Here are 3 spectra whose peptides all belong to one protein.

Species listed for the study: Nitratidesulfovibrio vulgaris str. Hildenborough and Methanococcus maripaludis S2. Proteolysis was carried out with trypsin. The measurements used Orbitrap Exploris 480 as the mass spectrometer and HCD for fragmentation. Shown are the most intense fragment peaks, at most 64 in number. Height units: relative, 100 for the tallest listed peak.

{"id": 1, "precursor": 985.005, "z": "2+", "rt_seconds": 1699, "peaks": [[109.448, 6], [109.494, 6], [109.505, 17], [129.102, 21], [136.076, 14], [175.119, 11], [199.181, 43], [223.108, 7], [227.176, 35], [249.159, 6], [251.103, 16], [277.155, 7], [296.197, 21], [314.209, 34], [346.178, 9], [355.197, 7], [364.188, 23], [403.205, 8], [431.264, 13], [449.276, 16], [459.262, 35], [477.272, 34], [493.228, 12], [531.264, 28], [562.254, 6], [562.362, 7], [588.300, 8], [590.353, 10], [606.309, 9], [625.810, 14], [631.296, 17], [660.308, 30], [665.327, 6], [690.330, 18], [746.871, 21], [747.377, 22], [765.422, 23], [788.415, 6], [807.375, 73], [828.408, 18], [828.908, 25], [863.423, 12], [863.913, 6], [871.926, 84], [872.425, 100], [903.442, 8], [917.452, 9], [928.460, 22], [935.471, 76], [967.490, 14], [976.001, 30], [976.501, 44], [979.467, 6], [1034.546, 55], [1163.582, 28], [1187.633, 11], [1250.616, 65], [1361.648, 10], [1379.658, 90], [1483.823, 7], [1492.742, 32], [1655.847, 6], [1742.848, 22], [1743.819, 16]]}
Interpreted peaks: y1 +R = 175.119, y3 +NN = 403.205, y4 +Q = 531.264, y5 +E = 660.308, y6 +F = 807.375, y9 +EVK = 1163.582, y10 +S = 1250.616, y10++ = 625.810, y11 +E = 1379.658, y11++ = 690.330, y12 +I = 1492.742, y12++ = 746.871, y13++ +Y = 828.408, y14 +S = 1742.848, y14++ = 871.926, y15++ +I = 928.460, b2 +II = 227.176, b3 +S = 314.209, b4 +Y = 477.272, b5 +I = 590.353, b8 +ESE = 935.471, b9 +V = 1034.546, y11-H2O = 1361.648, b3-H2O = 296.197, b4-H2O = 459.262, b7-H2O = 788.415, a2 = 199.181, a4 = 449.276, a5 = 562.362, prec-H2O++ = 976.001, prec-NH3++ = 976.501, internal-SY-CO = 223.108, internal-YI-CO = 249.159, internal-SY = 251.103, internal-YI = 277.155, internal-ISY-H2O = 346.178, internal-ISY = 364.188, internal-SYIE = 493.228, Imm-Y = 136.076, y12++ isotope = 747.377, y13++ isotope = 828.908, y14++ isotope = 872.425
Top candidate: IISYIESEVKFEQNNR (very high, 99%)

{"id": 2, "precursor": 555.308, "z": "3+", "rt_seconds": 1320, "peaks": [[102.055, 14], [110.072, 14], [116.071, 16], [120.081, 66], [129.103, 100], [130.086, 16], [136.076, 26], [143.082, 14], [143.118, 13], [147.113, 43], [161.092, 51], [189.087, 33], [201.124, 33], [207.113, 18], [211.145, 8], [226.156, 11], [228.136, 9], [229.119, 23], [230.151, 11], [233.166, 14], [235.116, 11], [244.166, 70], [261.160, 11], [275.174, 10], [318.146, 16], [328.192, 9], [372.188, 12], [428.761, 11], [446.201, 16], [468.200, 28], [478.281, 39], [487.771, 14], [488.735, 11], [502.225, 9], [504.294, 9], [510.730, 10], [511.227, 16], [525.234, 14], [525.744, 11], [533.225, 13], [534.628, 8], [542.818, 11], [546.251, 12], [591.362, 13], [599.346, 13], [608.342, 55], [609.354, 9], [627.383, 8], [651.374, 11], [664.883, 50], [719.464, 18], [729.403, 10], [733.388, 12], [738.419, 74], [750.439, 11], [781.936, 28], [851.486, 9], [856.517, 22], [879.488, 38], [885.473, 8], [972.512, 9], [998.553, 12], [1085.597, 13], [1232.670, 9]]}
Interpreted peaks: y1 +K = 147.113, y2 +P = 244.166, y4 +PH = 478.281, y5 +I = 591.362, y6 +K = 719.464, y7 +H = 856.517, y7++ = 428.761, y9++ +EV = 542.818, y10++ +M = 608.342, y11++ +L = 664.883, y12++ +F = 738.419, y13++ +S = 781.936, b2 +TS = 189.087, y1-H2O = 129.103, y1-NH3 = 130.086, y2-H2O = 226.156, y12-H2O++ = 729.403, b3-H2O = 318.146, a2 = 161.092, internal-EV-CO = 201.124, internal-IP = 211.145, internal-EV = 229.119, internal-FL-CO = 233.166, internal-FL = 261.160, Imm-E = 102.055, Imm-H = 110.072, Imm-F = 120.081
Top candidate: TSFLMEVHKIPHPK (very high, 99%)

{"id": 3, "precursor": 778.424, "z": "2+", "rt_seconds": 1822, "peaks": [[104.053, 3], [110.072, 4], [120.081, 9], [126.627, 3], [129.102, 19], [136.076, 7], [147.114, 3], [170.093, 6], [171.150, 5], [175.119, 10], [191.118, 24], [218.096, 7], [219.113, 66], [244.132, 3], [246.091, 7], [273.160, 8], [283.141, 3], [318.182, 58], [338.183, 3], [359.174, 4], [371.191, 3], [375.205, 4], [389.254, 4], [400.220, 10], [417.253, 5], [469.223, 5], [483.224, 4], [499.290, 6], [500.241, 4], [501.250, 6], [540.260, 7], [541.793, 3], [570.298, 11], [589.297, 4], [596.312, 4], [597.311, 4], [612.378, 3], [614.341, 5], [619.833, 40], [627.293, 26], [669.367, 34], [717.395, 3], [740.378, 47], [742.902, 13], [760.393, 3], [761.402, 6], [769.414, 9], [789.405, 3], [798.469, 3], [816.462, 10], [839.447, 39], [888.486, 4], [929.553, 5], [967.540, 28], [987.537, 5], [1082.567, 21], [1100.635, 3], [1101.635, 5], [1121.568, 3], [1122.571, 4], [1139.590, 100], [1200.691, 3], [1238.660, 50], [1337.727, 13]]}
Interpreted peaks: y1 +R = 175.119, y2 +Y = 338.183, y3 +M = 469.223, y4 +A = 540.260, y5 +S = 627.293, y6 +I = 740.378, y7 +V = 839.447, y8 +K = 967.540, y9 +D = 1082.567, y9++ = 541.793, y10 +G = 1139.590, y10++ = 570.298, y11 +V = 1238.660, y11++ = 619.833, y12 +V = 1337.727, y12++ = 669.367, y13++ +F = 742.902, b2 +AF = 219.113, b3 +V = 318.182, b4 +V = 417.253, b6 +GD = 589.297, b7 +K = 717.395, b8 +V = 816.462, b9 +I = 929.553, y10-NH3 = 1122.571, b8-NH3++ = 400.220, a2 = 191.118, a4 = 389.254, prec-H2O++ = 769.414, internal-DK = 244.132, internal-VVGD = 371.191, Imm-M = 104.053, Imm-F = 120.081, Imm-Y = 136.076
Top candidate: AFVVGDKVISAMYR (very high, 99%)

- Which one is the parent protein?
  Tetrahydromethanopterin:alpha-L-glutamate ligase (mptN, Q6LZC7, Methanococcus maripaludis).

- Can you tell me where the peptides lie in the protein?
  IISYIESEVKFEQNNR (36-51), TSFLMEVHKIPHPK (102-115), AFVVGDKVISAMYR (191-204).

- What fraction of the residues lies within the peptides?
  Of 292 residues, they cover 44 (15%).